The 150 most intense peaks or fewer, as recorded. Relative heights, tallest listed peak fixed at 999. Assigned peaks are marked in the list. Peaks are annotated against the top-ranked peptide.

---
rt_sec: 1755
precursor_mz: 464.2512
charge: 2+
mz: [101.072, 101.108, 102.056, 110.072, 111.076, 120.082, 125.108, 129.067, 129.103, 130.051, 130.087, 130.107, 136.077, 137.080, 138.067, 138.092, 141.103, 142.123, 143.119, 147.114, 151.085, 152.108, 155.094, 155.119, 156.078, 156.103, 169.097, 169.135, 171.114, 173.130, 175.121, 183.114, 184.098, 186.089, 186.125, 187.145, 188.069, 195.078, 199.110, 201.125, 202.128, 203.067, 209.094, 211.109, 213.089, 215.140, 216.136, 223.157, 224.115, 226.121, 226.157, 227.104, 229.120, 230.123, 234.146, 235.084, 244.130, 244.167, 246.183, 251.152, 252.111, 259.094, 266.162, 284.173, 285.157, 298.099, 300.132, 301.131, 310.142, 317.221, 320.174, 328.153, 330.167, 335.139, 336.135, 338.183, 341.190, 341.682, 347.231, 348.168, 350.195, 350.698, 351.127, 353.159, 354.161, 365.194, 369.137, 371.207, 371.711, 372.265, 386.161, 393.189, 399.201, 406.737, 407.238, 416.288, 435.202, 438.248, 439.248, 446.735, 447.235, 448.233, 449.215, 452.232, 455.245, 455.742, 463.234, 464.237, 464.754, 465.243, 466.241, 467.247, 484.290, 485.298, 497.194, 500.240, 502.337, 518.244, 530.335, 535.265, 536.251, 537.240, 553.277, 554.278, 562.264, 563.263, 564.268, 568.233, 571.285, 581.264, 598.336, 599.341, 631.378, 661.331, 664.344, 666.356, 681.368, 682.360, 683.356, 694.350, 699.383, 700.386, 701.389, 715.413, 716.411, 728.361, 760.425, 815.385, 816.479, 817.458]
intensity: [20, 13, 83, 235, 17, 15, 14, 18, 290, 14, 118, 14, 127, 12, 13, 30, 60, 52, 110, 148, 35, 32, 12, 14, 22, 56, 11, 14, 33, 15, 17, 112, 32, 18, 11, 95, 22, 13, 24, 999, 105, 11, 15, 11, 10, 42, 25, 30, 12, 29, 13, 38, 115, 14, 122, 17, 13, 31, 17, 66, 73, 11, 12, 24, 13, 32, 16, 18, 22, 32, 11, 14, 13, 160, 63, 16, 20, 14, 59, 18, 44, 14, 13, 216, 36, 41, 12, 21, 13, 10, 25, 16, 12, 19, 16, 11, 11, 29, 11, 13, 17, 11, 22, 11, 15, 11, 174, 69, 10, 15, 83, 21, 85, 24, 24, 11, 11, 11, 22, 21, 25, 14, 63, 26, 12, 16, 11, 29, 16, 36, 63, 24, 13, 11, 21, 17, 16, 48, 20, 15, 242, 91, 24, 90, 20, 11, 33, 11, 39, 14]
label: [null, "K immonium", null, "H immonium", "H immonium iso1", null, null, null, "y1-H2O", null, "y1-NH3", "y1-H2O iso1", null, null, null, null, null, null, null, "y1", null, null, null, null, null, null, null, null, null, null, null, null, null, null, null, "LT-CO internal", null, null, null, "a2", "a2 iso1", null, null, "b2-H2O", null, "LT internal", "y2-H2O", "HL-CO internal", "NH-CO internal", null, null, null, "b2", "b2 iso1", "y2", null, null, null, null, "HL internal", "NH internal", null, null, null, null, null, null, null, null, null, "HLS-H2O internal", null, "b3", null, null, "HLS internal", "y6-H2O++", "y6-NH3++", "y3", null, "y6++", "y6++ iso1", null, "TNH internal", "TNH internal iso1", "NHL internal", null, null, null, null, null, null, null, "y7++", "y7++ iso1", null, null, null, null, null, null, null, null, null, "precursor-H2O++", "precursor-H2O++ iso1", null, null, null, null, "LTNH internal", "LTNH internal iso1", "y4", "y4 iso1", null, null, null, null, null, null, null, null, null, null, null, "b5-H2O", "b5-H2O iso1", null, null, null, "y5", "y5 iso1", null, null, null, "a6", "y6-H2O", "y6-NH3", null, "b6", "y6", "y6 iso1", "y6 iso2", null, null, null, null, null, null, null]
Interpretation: DLTNHLSK
Confidence: 99%
Also possible: none
Modifications: none
Error: +6.1 ppm
Share of listed intensity explained: 58%
Precursor neutral mass: 926.488 Da
Stretches of unproven order: none
Probably mixed in: HC(+57.02)AQAYVDYHK, charge 3, m/z 464.55; its peaks: 284.173 is y2; 298.099 is b2; 369.137 is b3; 447.235 is y3; 497.194 is b4; 562.264 is y4; 568.233 is b5; 661.331 is y5

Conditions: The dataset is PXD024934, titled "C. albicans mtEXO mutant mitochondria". Sample from Candida albicans. Experimental condition: material: isolated mitochondria; extract: FASP trypsin digest. Protein digestion was performed with trypsin. How were the spectra acquired? On LTQ Orbitrap Elite, using HCD.